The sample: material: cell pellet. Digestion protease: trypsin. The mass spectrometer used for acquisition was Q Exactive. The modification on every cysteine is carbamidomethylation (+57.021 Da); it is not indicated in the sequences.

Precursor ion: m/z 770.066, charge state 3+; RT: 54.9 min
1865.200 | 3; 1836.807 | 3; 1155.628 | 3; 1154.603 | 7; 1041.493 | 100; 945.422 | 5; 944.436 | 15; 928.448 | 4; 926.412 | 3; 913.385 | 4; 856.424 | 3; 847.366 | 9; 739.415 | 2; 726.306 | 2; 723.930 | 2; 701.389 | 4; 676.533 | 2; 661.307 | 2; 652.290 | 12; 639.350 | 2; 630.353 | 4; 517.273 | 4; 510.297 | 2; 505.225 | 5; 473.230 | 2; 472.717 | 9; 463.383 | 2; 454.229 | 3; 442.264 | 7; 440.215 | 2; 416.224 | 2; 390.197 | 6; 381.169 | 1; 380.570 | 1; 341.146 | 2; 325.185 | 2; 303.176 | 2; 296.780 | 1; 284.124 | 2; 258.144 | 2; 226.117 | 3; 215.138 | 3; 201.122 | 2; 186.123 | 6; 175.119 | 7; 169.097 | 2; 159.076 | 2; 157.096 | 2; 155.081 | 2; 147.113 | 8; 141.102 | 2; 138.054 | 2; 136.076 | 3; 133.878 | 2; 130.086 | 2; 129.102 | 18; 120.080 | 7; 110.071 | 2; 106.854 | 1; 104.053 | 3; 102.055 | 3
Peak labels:
147.113 → y1
390.197 → y4
505.225 → y5
661.307 → y7
847.366 → y9
944.436 → y10
472.717 → y10++
1041.493 → y11
186.123 → b2
510.297 → b6
639.350 → b7
928.448 → b10
1154.603 → b12
129.102 → y1-H2O
130.086 → y1-NH3
258.144 → y2-H2O
926.412 → y10-H2O
169.097 → b2-NH3
155.081 → int PG
157.096 → int GV
159.076 → int TG
226.117 → int PAG
284.124 → int PGE
325.185 → int PAGV
341.146 → int PGEG
440.215 → int PGEGV
454.229 → int PAGVE
102.055 → Imm-E
104.053 → Imm-M
Putative peptide: GKPAGVETGMLILPPGEGVN[Deamidated]GGEK
ID confidence: confident, 99%
Modifications: deamidation on N20; Molecular formula: C100H166N26O34S; Calculated mass: 2307.1780 Da; Share of listed intensity explained: 69%; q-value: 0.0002; Source protein: DUF1565 domain-containing protein (HMPREF9195_00873, A0AA87NR68); Protein positions: 150-173; Measured neutral mass: 2307.176 Da; Stretches of unproven order: G1-K2, P3-V6, T8-M10, G16-E17, G18-V19, G21-E23